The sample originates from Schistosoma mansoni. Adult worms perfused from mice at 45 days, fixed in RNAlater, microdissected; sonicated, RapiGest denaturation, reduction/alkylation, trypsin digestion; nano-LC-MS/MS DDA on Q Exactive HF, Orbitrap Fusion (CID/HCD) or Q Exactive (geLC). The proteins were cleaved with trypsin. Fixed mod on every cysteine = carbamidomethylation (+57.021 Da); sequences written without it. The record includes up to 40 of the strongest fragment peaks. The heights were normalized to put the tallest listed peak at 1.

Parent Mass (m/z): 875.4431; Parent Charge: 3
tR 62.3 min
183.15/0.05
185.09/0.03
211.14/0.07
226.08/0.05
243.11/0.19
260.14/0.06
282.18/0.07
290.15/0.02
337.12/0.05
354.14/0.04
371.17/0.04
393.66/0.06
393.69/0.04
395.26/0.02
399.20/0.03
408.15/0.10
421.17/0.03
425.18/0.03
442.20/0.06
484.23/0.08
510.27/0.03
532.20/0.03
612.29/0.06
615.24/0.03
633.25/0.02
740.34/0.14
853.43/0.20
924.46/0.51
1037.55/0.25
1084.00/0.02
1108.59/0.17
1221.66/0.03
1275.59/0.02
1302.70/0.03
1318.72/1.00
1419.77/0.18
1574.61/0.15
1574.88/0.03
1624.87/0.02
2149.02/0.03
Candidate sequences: {"GANQALTTEDGFTPLAIALQQGHDR": 0.99}
PTMs: none | Molecular formula: C112H178N34O39 | Calculated mass: 2623.2990 Da | Precursor mass error: +3.2 ppm | Share of listed intensity explained: 82% | Bond coverage: 14 of 24 | Neutral mass: 2623.307 Da | Residues the ladder does not order: G1-N3, L6-F12, G22-H23, D24-R25
Interpreted peaks: internal PL-28 = 183.15, internal PL = 211.14, b3-17 = 226.08, b3 = 243.11, internal PLA = 282.18, y2 = 290.15, b4-17 = 354.14, b4 = 371.17, internal PLAI = 395.26, internal DGFT = 421.17, b5-17 = 425.18, b5 = 442.20, y4 = 484.23, y9-18(2+) = 510.27, y5 = 612.29, y6 = 740.34, y7 = 853.43, y8 = 924.46, y9 = 1037.55, y10 = 1108.59, y11 = 1221.66, y12 = 1318.72, y13 = 1419.77